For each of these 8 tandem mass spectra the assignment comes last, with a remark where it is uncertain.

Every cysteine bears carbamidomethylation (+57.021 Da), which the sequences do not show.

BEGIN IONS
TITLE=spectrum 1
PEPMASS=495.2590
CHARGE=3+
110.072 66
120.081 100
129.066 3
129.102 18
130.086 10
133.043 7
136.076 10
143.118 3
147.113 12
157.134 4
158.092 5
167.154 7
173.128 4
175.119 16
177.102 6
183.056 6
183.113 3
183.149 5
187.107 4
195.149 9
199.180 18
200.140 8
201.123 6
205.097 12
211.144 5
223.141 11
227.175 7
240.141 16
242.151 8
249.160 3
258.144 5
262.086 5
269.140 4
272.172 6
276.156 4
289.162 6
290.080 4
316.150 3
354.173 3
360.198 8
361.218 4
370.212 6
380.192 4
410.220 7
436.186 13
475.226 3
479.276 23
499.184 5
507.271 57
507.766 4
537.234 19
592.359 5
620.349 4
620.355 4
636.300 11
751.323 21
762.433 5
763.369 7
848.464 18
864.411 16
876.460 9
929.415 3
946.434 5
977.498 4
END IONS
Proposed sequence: unassigned

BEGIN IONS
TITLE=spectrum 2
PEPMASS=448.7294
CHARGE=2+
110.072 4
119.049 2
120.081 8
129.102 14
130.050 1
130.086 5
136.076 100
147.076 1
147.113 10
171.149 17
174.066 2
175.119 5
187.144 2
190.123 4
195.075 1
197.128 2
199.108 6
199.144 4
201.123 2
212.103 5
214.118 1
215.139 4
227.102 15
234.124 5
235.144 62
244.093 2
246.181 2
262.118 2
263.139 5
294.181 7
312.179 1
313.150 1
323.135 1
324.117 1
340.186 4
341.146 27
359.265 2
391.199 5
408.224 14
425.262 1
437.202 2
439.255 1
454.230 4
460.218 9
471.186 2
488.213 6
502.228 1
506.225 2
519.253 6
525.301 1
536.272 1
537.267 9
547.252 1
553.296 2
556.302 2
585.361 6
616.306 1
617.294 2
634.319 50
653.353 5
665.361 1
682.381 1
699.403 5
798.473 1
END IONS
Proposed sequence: YVPENFK (probable)
Calculated monoisotopic mass: 895.4440 Da
Mass error: +0.3 ppm
Order not shown by the fragments: Y1-V2
Peak labels:
136.076  imm. Y
235.144  a2
634.319  y5
341.146  int PEN
227.102  int PE
408.224  y3
129.102  y1-H2O
147.113  y1
537.267  y4
120.081  imm. F
294.181  y2
199.108  int PE-CO
519.253  y4-H2O
488.213  int PENF
391.199  y3-NH3
263.139  b2
130.086  y1-NH3
234.124  int NF-CO
244.093  int EN
617.294  y5-NH3
262.118  int NF
197.128  int VP
616.306  y5-H2O
323.135  int PEN-H2O

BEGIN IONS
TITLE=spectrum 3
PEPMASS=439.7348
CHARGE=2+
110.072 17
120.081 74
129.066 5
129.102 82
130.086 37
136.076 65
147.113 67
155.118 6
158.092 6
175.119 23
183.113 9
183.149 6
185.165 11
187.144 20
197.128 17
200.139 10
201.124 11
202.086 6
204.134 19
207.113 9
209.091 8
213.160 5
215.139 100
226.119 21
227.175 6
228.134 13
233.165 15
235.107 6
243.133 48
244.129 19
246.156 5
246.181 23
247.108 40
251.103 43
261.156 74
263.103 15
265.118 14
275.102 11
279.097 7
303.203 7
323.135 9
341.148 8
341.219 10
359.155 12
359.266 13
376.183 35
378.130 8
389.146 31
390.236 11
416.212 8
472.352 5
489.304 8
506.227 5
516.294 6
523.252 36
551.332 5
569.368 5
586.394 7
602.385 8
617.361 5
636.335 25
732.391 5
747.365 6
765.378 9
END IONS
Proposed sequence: LEIFDNK (possible); alternatively LELFDNK (possible)
Peak labels under the best match:
215.139  a2
129.102  y1-H2O
261.156  y2
120.081  imm. F
147.113  y1
243.133  b2
130.086  y1-NH3
523.252  y4
376.183  y3
636.335  y5
244.129  y2-NH3
263.103  int FD
359.155  y3-NH3
765.378  y6
235.107  int FD-CO
747.365  y6-H2O
506.227  y4-NH3

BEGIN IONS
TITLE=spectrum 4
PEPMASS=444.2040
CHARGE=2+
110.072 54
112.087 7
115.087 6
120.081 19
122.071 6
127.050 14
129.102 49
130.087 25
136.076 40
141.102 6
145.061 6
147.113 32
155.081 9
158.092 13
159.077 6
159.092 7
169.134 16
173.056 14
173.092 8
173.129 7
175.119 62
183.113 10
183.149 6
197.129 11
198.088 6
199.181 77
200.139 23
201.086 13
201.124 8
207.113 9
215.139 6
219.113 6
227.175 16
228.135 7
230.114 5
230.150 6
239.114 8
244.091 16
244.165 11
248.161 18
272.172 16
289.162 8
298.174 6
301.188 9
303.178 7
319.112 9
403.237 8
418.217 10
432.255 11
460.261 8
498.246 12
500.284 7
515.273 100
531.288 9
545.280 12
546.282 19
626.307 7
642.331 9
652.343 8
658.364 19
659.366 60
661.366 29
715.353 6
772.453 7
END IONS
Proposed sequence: GDAEPGWR (likely)
Peak labels:
515.273  y4
175.119  y1
244.091  b3
173.056  b2
158.092  y1-NH3
498.246  y4-NH3
418.217  y3
626.307  y5-H2O
159.092  imm. W
112.087  imm. R-NH3
715.353  y6
145.061  a2

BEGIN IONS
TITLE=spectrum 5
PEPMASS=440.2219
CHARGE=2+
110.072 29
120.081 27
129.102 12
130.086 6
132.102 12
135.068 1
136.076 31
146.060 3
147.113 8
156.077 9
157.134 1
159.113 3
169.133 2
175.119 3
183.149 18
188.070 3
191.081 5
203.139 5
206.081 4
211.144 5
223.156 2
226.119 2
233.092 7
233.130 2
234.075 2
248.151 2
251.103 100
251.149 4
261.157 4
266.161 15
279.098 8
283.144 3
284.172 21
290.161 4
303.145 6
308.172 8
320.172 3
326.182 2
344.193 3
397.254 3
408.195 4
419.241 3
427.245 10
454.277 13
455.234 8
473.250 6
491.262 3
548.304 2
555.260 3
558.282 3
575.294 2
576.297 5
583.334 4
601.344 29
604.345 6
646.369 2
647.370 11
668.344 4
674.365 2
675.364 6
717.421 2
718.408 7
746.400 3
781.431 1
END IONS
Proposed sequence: DYFGLHK (probable)
Calculated monoisotopic mass: 878.4287 Da
Mass error: +0.7 ppm
Order not shown by the fragments: D1-Y2
Peak labels:
251.103  a2
136.076  imm. Y
110.072  imm. H
601.344  y5
120.081  imm. F
284.172  y2
266.161  y2-H2O
454.277  y4
129.102  y1-H2O
147.113  y1
279.098  b2
308.172  int GLH
130.086  y1-NH3
251.149  int LH
397.254  y3
223.156  int LH-CO

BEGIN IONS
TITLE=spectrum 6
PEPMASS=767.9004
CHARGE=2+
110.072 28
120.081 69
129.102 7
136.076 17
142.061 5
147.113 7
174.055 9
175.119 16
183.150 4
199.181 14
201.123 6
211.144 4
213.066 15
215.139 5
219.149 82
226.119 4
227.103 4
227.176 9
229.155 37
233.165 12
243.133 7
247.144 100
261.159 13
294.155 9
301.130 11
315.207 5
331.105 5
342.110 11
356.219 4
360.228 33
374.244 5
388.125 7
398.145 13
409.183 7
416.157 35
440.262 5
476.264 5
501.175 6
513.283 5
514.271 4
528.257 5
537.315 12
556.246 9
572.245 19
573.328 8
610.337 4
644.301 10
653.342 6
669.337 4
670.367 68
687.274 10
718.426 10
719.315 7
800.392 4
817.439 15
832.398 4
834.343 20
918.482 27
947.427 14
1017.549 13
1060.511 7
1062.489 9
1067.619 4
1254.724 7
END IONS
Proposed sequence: no peptide assigned

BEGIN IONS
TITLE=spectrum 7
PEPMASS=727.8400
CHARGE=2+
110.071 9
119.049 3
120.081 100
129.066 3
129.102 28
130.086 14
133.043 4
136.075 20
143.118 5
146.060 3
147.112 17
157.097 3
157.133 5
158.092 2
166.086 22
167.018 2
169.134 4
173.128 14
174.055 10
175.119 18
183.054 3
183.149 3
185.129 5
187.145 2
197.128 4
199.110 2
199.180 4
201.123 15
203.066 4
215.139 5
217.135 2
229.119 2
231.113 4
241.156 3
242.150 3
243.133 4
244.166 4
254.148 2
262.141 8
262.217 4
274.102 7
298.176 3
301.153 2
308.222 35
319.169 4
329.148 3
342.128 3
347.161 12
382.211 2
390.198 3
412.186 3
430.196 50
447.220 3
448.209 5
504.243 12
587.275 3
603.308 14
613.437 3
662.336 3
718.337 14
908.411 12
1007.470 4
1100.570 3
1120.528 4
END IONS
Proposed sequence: unassigned

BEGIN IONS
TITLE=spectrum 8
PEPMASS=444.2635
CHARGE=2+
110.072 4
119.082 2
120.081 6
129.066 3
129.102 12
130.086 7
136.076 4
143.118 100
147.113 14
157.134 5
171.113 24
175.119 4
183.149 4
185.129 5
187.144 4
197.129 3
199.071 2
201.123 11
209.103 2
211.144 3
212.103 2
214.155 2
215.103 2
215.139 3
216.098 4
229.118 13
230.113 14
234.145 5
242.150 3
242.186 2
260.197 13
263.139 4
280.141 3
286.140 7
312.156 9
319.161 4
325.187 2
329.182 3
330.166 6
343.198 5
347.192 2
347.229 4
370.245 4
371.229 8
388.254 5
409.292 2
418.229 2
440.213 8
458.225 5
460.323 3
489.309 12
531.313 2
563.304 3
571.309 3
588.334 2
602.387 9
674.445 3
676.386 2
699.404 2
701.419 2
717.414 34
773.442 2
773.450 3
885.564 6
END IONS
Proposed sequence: AVDLTQLK (probable)
Calculated monoisotopic mass: 886.5124 Da
Mass error: +0.1 ppm
Order not shown by the fragments: A1-V2, L4-T5
Peak labels:
143.118  a2
717.414  y6
171.113  b2
147.113  y1
230.113  int TQ
260.197  y2
229.118  int DL
129.102  y1-H2O
201.123  int DL-CO
312.156  int DLT-H2O
602.387  y5
371.229  y3-NH3
286.140  b3
130.086  y1-NH3
330.166  int DLT
458.225  int DLTQ
343.198  int LTQ
388.254  y3
370.245  y3-H2O
187.144  int LT-CO
215.139  int LT
197.129  int LT-H2O
242.150  int QL
325.187  int LTQ-H2O
215.103  int VD
212.103  int TQ-H2O
214.155  int QL-CO
699.404  y6-H2O
242.186  y2-H2O

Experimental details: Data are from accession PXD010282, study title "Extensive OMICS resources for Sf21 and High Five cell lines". Species listed for the study: Spodoptera frugiperda and Trichoplusia ni. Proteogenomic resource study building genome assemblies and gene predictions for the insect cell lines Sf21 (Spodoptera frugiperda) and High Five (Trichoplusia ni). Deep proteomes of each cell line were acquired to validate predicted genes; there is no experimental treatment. Protease: trypsin. These are deconvoluted peaks, so an ion of higher charge, the precursor included, can appear at its 1+ m/z.